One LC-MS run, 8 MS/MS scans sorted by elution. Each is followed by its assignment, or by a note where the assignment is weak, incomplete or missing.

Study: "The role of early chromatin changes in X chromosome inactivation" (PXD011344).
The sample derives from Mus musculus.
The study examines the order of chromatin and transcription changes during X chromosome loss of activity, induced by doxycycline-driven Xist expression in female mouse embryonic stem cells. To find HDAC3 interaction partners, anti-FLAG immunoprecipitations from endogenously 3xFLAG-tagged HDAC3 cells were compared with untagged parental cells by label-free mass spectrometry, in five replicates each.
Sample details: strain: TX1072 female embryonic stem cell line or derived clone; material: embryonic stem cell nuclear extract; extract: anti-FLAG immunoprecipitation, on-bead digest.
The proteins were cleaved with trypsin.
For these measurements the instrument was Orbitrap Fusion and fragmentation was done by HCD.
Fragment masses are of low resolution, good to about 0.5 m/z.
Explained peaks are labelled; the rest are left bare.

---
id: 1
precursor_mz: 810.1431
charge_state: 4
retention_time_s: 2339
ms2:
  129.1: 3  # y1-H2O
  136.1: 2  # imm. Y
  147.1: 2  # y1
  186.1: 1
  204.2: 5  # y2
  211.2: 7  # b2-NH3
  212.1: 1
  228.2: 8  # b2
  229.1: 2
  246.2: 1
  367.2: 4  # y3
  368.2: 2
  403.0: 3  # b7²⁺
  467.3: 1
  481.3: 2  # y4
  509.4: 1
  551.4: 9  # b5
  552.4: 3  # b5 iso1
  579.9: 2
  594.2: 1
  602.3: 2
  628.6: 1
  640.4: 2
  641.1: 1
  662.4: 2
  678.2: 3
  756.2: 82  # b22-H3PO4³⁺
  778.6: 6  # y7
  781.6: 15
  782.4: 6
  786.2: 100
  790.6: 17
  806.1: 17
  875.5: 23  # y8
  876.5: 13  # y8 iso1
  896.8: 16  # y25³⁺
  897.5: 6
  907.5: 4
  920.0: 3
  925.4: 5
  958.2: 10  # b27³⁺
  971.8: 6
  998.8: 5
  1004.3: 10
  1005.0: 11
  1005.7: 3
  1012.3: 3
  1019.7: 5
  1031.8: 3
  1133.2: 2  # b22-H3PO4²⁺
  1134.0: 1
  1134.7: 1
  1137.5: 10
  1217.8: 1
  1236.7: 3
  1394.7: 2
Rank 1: ARPPEPRPPSTPAPPVRDSCSS[+79.9663]PPSLNYGK - 0.55; ARPPEPRPPSTPAPPVRDSCS[+79.9663]SPPSLNYGK - 0.20; ARPPEPRPPSTPAPPVRDS[+79.9663]CSSPPSLNYGK - 0.10; ARPPEPRPPST[+79.9663]PAPPVRDSCSSPPSLNYGK - 0.05
These differ only in where the modification sits.

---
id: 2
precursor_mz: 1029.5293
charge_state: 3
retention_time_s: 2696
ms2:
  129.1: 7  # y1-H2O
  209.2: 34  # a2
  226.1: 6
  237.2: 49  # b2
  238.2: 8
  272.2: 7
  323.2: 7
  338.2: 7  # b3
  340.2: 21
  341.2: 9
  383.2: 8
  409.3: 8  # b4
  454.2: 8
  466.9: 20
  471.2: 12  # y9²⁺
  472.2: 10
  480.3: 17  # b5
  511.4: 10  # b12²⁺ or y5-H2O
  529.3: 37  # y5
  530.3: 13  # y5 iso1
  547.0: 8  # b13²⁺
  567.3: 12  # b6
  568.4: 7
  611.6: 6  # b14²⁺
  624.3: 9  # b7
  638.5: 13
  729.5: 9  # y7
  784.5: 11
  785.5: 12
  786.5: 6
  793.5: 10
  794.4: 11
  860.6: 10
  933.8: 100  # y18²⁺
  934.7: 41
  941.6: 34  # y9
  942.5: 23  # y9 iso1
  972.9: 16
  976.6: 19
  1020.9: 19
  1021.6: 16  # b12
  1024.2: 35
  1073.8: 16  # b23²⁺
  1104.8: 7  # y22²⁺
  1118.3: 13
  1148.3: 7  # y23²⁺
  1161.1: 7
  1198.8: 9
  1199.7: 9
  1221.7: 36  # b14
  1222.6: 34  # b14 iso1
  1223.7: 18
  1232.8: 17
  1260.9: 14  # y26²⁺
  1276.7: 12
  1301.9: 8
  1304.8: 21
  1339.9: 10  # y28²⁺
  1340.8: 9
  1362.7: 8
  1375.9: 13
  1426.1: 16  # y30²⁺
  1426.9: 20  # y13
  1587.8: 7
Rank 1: HVTAASGPASAAAEPPSTGKEIDPDSIPTAIK - 0.99
Stretches of unproven order: H1-V2, P8-A9, P15-G19, K20-D23, P24-D25, S26-I27, P28-K32

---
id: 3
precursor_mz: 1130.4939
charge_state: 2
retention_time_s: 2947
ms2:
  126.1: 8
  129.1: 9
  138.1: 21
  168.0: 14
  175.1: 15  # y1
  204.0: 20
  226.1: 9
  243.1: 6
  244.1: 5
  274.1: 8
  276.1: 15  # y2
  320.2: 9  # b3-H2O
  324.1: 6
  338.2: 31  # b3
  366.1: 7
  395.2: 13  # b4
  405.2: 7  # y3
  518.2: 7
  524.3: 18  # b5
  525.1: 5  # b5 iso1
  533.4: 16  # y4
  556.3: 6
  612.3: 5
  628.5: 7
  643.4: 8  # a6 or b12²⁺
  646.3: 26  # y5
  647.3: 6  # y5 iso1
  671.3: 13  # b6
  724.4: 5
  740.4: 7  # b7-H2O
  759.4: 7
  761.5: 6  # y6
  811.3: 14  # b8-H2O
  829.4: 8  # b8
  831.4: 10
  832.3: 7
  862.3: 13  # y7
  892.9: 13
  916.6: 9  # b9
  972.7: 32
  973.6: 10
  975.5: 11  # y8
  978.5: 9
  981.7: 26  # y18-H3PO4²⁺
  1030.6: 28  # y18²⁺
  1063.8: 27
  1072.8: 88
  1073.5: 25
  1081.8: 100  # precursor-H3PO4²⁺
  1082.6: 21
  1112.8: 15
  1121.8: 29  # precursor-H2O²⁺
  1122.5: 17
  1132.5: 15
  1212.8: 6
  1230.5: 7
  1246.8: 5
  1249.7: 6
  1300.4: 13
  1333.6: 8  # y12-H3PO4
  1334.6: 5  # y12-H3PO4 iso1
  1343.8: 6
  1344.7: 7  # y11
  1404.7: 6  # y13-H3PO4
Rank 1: SLHGEFSASDSS[+79.9663]LTDIQETR - 0.50; SLHGEFSASDS[+79.9663]SLTDIQETR - 0.25; SLHGEFSAS[+79.9663]DSSLTDIQETR - 0.15
These differ only in where the modification sits.

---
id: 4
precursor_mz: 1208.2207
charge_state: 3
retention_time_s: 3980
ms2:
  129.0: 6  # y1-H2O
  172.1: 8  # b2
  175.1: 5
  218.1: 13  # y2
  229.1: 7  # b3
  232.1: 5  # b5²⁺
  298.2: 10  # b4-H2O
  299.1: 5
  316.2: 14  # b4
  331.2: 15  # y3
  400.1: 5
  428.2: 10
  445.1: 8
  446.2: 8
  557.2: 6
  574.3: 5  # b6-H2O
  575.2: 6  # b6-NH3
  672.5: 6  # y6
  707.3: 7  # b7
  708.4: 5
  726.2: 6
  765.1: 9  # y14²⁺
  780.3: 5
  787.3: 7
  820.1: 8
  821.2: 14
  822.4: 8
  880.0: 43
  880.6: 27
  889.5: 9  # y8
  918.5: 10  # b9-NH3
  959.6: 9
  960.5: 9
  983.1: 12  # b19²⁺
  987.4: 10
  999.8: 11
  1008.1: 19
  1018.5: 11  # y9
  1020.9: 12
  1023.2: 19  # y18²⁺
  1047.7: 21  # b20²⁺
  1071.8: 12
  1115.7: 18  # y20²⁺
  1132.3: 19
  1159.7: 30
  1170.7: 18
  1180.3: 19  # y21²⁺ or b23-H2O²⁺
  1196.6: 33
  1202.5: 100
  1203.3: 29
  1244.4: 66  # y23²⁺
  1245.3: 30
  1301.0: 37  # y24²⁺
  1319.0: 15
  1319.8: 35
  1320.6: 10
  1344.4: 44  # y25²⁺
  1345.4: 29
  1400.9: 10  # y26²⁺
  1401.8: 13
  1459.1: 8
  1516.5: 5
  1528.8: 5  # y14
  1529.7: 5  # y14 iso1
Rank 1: NGGSFEDDLSLGAEANHLHEPDAQVENCNNILAK picked at isotope +1 - 0.50; NGGSFEDDLSLGAEAN[+0.9840]HLHEPDAQVENCNNILAK - 0.15; NGGSFEDDLSLGAEANHLHEPDAQ[+0.9840]VENCNNILAK - 0.15; anything else - 0.20

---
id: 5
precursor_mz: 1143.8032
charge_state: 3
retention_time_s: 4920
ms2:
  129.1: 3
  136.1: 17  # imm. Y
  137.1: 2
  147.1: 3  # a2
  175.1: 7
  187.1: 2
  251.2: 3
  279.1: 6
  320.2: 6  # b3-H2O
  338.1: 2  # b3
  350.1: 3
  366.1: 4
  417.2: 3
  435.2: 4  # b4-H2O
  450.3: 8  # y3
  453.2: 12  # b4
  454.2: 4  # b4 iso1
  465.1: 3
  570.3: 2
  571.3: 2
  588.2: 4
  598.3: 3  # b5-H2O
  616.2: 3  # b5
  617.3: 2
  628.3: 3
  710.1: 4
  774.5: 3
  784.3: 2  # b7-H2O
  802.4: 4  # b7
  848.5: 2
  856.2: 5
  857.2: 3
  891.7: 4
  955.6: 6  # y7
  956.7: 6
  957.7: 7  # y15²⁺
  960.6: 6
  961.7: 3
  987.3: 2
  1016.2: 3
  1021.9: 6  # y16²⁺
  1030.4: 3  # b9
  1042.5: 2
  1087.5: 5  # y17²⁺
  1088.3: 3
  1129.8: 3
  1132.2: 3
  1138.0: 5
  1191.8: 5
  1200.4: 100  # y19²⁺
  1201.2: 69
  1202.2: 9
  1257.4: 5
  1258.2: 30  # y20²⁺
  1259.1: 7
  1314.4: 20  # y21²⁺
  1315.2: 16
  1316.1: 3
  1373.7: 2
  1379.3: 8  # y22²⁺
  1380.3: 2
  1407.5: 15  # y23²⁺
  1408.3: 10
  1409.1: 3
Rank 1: SSYDYGELDPEMEMAYEGQ[+0.9840]YDAYRDQFR - 0.85; anything else - 0.15
Stretches of unproven order: S1-Y3, P10-E11, M14-D21, A22-D25, Q26-R28

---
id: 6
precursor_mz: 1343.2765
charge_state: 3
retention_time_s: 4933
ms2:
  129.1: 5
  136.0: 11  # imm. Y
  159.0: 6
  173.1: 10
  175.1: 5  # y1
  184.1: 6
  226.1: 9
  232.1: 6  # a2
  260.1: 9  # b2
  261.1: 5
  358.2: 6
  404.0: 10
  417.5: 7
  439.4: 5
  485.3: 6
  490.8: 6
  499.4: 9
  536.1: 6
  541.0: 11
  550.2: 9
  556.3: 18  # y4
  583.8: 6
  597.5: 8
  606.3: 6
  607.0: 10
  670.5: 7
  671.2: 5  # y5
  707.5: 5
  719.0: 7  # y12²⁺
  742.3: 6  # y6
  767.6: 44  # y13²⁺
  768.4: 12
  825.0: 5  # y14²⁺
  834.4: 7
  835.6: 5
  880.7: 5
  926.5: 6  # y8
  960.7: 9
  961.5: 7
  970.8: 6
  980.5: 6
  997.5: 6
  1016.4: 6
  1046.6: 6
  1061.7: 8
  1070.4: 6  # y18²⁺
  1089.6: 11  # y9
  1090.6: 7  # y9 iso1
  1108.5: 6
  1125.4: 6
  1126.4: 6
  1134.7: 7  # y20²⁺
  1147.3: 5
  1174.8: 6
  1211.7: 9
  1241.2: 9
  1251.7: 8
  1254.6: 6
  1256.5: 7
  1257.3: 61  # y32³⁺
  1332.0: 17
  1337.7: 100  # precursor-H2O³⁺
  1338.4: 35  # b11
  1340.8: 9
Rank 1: QMPYFGEKEVEMYQGAAQYEN[+0.9840]PPHIYALADSMYR - 0.50; QMPYFGEKEVEMYQGAAQYENPPHIYALADSMYR picked at isotope +1 - 0.35; QMPYFGEKEVEMYQGAAQ[+0.9840]YENPPHIYALADSMYR - 0.10

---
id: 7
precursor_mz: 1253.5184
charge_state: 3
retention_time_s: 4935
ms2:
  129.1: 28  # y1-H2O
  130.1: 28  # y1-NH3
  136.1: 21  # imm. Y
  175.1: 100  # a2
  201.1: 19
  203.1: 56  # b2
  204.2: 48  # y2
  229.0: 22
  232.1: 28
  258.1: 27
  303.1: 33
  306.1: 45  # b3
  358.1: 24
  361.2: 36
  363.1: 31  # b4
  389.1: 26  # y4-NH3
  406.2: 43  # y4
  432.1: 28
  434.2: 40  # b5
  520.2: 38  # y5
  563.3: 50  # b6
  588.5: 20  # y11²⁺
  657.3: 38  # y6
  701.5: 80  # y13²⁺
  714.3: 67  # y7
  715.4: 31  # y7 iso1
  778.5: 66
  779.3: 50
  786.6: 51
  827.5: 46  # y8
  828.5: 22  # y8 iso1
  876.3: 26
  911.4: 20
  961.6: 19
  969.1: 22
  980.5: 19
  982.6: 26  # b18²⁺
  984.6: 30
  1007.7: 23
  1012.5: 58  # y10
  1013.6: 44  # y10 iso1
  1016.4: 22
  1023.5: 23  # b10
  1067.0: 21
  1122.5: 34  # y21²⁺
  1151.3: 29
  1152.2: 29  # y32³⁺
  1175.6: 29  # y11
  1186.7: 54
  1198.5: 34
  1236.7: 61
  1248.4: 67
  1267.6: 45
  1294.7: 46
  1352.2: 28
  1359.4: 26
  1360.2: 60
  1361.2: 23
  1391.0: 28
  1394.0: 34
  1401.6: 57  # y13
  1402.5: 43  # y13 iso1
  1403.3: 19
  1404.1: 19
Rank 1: MACGAEFS[-18.0106]MLM[+15.9949]DCKGNLYSFGCPEYGQLGHNSDGK - 0.75; MACGAEFS[-18.0106]M[+15.9949]LMDCKGNLYSFGCPEYGQLGHNSDGK - 0.10; anything else - 0.15
These differ only in where the modification sits.

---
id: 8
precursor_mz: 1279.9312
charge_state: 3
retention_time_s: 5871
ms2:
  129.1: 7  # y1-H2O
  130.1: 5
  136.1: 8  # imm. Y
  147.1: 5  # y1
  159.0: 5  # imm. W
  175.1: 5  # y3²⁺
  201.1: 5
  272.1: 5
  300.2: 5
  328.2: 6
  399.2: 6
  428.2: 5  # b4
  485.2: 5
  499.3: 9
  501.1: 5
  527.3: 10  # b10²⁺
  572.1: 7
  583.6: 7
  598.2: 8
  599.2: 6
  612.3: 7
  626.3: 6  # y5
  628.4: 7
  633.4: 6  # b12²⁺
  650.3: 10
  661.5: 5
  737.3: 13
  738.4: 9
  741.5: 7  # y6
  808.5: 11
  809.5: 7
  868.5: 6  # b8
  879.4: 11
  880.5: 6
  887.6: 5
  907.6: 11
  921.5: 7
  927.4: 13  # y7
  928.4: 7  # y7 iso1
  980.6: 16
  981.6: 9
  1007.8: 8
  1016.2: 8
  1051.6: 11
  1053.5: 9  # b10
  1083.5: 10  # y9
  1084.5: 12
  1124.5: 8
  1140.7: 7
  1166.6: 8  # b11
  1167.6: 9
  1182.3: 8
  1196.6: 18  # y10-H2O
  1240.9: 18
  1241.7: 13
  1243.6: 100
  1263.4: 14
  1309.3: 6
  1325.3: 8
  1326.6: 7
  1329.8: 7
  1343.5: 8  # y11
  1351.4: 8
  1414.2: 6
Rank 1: VQAEHSESGQLVGVDLSTGEPMVAAEMGVWDNYCVK picked at isotope +2 - 0.90
Stretches of unproven order: V1-E4, H5-S8, G9-Q10, G13-A25, E26-M27, G28-V29, N32-Y33, C34-V35